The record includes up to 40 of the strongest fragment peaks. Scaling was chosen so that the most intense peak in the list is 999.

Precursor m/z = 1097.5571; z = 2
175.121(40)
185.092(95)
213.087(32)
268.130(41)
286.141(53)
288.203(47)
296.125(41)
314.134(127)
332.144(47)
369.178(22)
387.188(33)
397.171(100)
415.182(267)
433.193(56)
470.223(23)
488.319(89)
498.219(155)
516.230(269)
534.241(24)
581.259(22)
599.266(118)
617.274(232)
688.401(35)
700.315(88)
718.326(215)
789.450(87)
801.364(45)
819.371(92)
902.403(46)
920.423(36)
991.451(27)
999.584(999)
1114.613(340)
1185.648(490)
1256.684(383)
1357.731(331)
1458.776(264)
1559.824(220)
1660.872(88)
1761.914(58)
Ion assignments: 175.121 is y1, 288.203 is y2, 488.319 is y4, 688.401 is y6, 789.450 is y7, 999.584 is y9, 1114.613 is y10, 1185.648 is y11, 1256.684 is y12, 1357.731 is y13, 1458.776 is y14, 1559.824 is y15, 1660.872 is y16, 1761.914 is y17, 332.144 is b3, 433.193 is b4, 534.241 is b5, 213.087 is b2-H2O, 314.134 is b3-H2O, 415.182 is b4-H2O, 516.230 is b5-H2O, 617.274 is b6-H2O, 718.326 is b7-H2O, 819.371 is b8-H2O, 920.423 is b9-H2O, 991.451 is b10-H2O
Peptide candidates:
1. (ac)-STTTTTTTTAADPITAESILR: near certain
Modifications: acetylation on the N-terminus
Formula: C91H156N24O38
Precursor error: -0.7 ppm
Explained intensity: 85%
Bonds covered: 15 of 20
Observed mass: 2193.100 Da
Order not shown by the fragments: S1-T3, P13-I14, A16-E17, S18-I19

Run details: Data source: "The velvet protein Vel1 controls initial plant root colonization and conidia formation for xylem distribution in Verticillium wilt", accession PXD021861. Species: Verticillium dahliae JR2. The sample: strain: JR2; material: mycelium; medium: potato dextrose medium; time: 72 h growth; extract: GFP-Trap affinity pull-down. Peptides were generated by digestion with trypsin. Spectra were acquired on Q Exactive HF. Fragments with a clear isotope pattern were recalculated as singly charged ions.